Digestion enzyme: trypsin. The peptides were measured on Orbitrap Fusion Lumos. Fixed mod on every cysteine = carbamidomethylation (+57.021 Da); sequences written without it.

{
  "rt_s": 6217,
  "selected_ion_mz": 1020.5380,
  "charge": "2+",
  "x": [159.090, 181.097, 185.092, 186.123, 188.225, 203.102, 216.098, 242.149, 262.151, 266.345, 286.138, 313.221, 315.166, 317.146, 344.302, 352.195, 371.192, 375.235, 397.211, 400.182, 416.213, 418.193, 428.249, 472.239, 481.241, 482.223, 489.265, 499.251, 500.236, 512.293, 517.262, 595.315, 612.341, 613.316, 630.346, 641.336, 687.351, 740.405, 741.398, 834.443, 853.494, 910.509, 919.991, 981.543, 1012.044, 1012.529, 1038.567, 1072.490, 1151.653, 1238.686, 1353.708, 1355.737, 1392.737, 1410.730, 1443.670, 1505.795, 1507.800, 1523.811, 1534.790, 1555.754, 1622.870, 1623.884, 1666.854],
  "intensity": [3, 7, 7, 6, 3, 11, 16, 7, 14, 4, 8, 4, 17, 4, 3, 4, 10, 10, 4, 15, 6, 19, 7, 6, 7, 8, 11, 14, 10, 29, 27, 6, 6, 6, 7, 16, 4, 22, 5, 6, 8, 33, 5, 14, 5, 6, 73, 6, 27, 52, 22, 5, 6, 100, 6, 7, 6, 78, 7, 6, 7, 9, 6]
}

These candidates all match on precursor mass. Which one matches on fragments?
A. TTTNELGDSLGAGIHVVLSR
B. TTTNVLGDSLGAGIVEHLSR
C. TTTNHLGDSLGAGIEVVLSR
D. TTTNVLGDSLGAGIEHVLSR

The answer is B. How many b and y ions match? 5 for A, 19 for B, 5 for C and 17 for D.

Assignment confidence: firm, 99%
Fragment assignments:
262.151  y2
375.235  y3
512.293  y4
641.336  y5
740.405  y6
853.494  y7
910.509  y8
981.543  y9
1038.567  y10
1151.653  y11
1238.686  y12
1353.708  y13
1410.730  y14
1523.811  y15
1622.870  y16
203.102  b2
418.193  b4
517.262  b5
630.346  b6
1505.795  y15-H2O
185.092  b2-H2O
286.138  b3-H2O
400.182  b4-H2O
499.251  b5-H2O
500.236  b5-NH3
612.341  b6-H2O
613.316  b6-NH3
489.265  a5
216.098  int TN
242.149  int LGA
315.166  int TNV
317.146  int TTN
416.213  int TTNV
428.249  int TNVL
1623.884  y16 iso1